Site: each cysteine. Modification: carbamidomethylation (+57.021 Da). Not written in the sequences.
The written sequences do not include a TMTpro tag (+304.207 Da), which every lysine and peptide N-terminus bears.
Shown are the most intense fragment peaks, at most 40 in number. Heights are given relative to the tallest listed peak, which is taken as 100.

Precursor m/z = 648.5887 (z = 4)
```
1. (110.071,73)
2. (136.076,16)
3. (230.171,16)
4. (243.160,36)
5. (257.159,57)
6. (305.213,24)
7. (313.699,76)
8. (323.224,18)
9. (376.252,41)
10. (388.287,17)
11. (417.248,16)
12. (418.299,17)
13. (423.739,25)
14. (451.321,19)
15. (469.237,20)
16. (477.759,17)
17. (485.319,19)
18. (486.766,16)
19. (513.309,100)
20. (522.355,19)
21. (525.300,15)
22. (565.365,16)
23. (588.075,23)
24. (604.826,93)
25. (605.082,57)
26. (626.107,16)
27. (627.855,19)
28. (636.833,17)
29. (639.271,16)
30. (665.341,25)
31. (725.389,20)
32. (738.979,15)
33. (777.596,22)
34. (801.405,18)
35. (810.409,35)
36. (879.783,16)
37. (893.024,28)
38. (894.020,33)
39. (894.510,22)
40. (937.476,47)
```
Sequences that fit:
1. AHLMSQPLAYHTPDCNK 99%
Modifications: only the fixed ones
Chemical formula: C101[13C]14H181N27[15N]4O32S2
Explained intensity: 52%
Cleavages seen: 8 of 16
Source protein: Betaine--homocysteine S-methyltransferase 1 (BHMT, Q93088)
Protein's organism: Homo sapiens
Observed mass: 2590.326 Da
Identified fragments: 110.071 = immonium H, 136.076 = immonium Y, 257.159 = b2²⁺, 305.213 = tag ion, 313.699 = b3²⁺, 376.252 = b1, 451.321 = y1, 469.237 = y5²⁺, 477.759 = b6-H2O²⁺, 485.319 = a2, 486.766 = b6²⁺, 513.309 = b2, 565.365 = y2, 725.389 = y3, 801.405 = y11-H2O²⁺, 810.409 = y11²⁺, 937.476 = y5

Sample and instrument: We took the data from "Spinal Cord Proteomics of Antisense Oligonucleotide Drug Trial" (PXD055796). The sample was sourced from Homo sapiens. Conditions of this sample: run type: fraction series; material: spinal cord tissue; extract: high-pH reversed-phase peptide fraction; fraction: 06. Digestion of the proteins employed trypsin. Spectra were recorded on Orbitrap Astral using HCD fragmentation.